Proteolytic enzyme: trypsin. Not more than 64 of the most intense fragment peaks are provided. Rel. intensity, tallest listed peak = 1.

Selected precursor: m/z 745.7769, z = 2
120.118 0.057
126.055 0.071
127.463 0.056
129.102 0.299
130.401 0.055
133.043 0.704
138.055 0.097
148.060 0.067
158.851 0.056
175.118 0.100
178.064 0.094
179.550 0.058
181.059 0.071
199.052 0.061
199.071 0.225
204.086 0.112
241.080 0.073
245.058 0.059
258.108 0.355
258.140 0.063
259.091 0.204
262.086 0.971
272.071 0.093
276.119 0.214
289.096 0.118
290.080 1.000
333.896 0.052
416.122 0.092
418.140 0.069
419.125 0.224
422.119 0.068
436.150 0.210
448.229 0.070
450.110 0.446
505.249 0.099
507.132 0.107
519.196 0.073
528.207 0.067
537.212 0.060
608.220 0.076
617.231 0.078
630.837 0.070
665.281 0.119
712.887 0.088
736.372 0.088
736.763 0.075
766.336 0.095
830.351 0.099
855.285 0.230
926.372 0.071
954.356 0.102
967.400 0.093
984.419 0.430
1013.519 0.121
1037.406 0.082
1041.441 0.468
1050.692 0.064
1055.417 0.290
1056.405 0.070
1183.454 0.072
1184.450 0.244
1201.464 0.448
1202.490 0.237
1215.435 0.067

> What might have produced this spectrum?
C(cam)EC(cam)GPGGHVTC(cam)QE
Certainty: secure

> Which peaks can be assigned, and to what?
a1 at 133.043 | y1 at 148.060 | y2-H2O at 258.108 | y2-NH3 at 259.091 | a2 at 262.086 | b2-H2O at 272.071 | y2 at 276.119 | int C(cam)Q at 289.096 | b2 at 290.080 | y3-H2O at 418.140 | y3-NH3 at 419.125 | a3 at 422.119 | y3 at 436.150 | int PGGHV at 448.229 | b3 at 450.110 | b4 at 507.132 | b10^2 at 528.207 | b11^2 at 608.220 | prec-H2O^2 at 736.763 | y7 at 830.351 | b8 at 855.285 | b9 at 954.356 | y9-NH3 at 967.400 | y9 at 984.419 | y10 at 1041.441 | y11-H2O at 1183.454 | y11-NH3 at 1184.450 | y11 at 1201.464 | b11 at 1215.435

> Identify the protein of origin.
IgGFc-binding protein (FCGBP, Q9Y6R7, Homo sapiens), residues 4817 to 4829.

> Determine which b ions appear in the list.
b2, b3, b4, b8, b9, b10 and b11.